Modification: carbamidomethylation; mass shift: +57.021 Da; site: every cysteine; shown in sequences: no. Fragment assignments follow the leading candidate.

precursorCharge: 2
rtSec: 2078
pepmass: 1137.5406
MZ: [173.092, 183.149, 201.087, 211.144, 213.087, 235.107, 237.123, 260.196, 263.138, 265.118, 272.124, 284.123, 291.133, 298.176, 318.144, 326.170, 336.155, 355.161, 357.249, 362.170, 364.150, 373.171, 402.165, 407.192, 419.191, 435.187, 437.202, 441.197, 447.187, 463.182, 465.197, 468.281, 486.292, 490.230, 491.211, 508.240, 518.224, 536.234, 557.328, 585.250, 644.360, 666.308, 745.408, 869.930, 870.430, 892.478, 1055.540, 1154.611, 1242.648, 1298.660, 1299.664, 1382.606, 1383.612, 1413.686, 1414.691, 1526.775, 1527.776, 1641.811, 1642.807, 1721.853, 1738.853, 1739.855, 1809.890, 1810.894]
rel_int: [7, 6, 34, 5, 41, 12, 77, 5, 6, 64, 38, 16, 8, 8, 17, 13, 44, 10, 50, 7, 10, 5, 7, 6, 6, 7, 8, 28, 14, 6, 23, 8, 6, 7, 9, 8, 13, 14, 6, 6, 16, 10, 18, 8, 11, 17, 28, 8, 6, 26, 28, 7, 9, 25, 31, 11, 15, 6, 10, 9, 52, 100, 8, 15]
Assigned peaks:
173.092,int. AE-CO
183.149,int. PL-CO
201.087,int. AE
211.144,int. PL
213.087,int. PD
235.107,int. YA
237.123,a2
260.196,y2
263.138,int. VY
265.118,b2
272.124,int. AEA
284.123,int. APD
318.144,b3-H2O
326.170,int. PDI
336.155,b3
357.249,y3
364.150,int. YAE
373.171,int. IDGS
407.192,int. GSVY
435.187,int. YAEA
437.202,a4
441.197,int. PDID
447.187,b4-H2O
465.197,b4
468.281,y4-H2O
486.292,y4
508.240,a5
518.224,b5-H2O
536.234,b5
557.328,y5
585.250,int. PDIDGS
644.360,y6
745.408,y7
869.930,y16^2
870.430,y16^2 iso1
892.478,y8
1055.540,y9
1154.611,y10
1298.660,y12
1299.664,y12 iso1
1382.606,b13
1383.612,b13 iso1
1413.686,y13
1414.691,y13 iso1
1526.775,y14
1527.776,y14 iso1
1641.811,y15
1642.807,y15 iso1
1738.853,y16
1739.855,y16 iso1
1809.890,y17
1810.894,y17 iso1
Leading candidate: TYAEAPDIDGSVYFTSAEPLK (prob. 99%)
Chemical formula: C103H152N22O36
Error: -3.2 ppm
Backbone bonds with an ion: 17 of 20
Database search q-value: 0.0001
Taxon: Acetivibrio thermocellus
Neutral mass: 2273.067 Da

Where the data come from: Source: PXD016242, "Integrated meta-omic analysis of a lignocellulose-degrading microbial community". Experimental condition: organism: SEM1b microbial consortium (Ruminiclostridium thermocellum, Coprothermobacter proteolyticus, Methanothermobacter thermautotrophicus and others); material: cells from culture; medium: spruce cellulose medium; time: 18 h. Proteolytic enzyme: trypsin. MS2 spectra: HCD, acquired on Q Exactive.